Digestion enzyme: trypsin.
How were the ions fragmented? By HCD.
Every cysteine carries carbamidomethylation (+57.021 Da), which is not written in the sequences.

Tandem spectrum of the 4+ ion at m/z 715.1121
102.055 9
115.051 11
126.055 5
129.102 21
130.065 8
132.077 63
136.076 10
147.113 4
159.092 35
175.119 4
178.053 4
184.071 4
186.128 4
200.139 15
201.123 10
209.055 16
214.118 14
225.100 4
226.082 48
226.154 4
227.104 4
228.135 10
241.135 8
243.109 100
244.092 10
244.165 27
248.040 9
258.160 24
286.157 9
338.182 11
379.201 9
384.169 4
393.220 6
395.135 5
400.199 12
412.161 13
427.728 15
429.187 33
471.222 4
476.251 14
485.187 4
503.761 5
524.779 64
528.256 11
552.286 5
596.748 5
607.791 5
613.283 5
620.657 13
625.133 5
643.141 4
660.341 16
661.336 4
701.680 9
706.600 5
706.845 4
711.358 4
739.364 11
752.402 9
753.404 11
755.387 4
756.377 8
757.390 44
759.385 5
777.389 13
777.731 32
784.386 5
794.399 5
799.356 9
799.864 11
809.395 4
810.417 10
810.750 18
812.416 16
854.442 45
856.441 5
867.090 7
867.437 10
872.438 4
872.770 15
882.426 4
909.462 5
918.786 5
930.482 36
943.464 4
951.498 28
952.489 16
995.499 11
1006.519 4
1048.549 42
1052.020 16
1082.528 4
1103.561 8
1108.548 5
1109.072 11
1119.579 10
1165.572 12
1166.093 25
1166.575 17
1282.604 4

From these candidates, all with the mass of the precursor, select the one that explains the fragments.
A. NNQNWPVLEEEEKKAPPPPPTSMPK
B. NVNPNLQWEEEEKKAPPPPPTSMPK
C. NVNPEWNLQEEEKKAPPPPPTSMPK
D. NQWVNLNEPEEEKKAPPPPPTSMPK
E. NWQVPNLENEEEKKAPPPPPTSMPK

Choice D, NQWVNLNEPEEEKKAPPPPPTSMPK.

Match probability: 0.99
Annotation: 243.109 -> b2, 524.779 -> y10++, 226.082 -> b2-NH3, 854.442 -> y8, 757.390 -> y7, 1048.549 -> y10, 930.482 -> y17++, 159.092 -> immonium W, 429.187 -> b3, 951.498 -> y9, 244.165 -> y2, 258.160 -> internal WV-CO, 129.102 -> y1-H2O, 810.750 -> y22+++ isotope, 660.341 -> y6, 1052.020 -> y19++, 427.728 -> y8++, 200.139 -> internal KA, 214.118 -> internal VN, 476.251 -> y9++, 777.389 -> y21+++, 620.657 -> y17+++, 412.161 -> b3-NH3, 400.199 -> internal WVN, 1165.572 -> y21++, 528.256 -> b4, 810.417 -> y22+++, 244.092 -> internal NE, 228.135 -> internal NL, 1119.579 -> y11, 286.157 -> internal WV, 379.201 -> y7++, 102.055 -> immonium E, 701.680 -> y19+++, 613.283 -> internal PEEEK, 1108.548 -> y20++, 471.222 -> internal NLNE, 227.104 -> internal EP, 147.113 -> y1, 485.187 -> internal EPEE, 226.154 -> y2-H2O, 872.438 -> y23+++, 225.100 -> b2-H2O, 755.387 -> b6